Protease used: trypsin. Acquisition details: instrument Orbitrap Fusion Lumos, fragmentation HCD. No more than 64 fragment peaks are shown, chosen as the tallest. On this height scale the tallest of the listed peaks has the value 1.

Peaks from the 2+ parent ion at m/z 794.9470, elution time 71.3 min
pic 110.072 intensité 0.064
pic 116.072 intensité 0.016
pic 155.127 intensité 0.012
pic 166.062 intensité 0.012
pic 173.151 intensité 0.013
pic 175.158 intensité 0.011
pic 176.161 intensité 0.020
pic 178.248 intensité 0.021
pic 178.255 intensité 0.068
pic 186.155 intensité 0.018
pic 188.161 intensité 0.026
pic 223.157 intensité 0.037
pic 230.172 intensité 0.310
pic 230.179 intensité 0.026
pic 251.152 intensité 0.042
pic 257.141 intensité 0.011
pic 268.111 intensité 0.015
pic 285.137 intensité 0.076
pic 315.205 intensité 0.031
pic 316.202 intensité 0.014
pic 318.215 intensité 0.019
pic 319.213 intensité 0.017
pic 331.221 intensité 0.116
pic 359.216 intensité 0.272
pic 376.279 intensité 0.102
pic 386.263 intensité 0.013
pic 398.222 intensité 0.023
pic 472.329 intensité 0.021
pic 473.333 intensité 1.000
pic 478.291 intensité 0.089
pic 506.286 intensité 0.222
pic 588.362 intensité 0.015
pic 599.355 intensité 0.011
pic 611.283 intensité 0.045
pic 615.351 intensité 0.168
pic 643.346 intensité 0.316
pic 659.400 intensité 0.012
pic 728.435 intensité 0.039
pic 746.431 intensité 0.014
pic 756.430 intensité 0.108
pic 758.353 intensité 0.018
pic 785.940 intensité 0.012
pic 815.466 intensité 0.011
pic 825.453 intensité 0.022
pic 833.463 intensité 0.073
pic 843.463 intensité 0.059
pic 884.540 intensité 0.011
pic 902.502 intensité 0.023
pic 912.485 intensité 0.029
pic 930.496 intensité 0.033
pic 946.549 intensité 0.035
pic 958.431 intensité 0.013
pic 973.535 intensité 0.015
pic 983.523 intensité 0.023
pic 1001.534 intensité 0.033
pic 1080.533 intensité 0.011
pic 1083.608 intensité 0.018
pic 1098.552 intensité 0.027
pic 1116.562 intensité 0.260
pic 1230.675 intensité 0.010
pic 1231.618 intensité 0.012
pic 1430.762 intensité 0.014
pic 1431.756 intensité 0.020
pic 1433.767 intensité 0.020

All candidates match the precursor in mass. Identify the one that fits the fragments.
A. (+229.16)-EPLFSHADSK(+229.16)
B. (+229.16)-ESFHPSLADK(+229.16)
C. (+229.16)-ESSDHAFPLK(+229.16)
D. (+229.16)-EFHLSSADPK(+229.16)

D, peptide (+229.16)-EFHLSSADPK(+229.16).

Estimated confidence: 99%
Fragment matches: immonium H 110.07 | int. HL-28 223.16 | whole tag 230.17 | int. HL 251.15 | int. FH-28 257.14 | int. FH 285.14 | a1 331.22 | b1 359.22 | y1 376.28 | int. FHL 398.22 | y2 473.33 | a2 478.29 | b2 506.29 | y3 588.36 | a3 615.35 | b3 643.35 | y4 659.40 | a4 728.44 | y5 746.43 | b4 756.43 | precursor-18^2 785.94 | a5 815.47 | b5-18 825.45 | y6 833.46 | b5 843.46 | a6 902.50 | b6-18 912.49 | b6 930.50 | y7 946.55 | a7 973.54 | b7-18 983.52 | b7 1001.53 | y8 1083.61 | b8-18 1098.55 | b8 1116.56 | y9 1230.68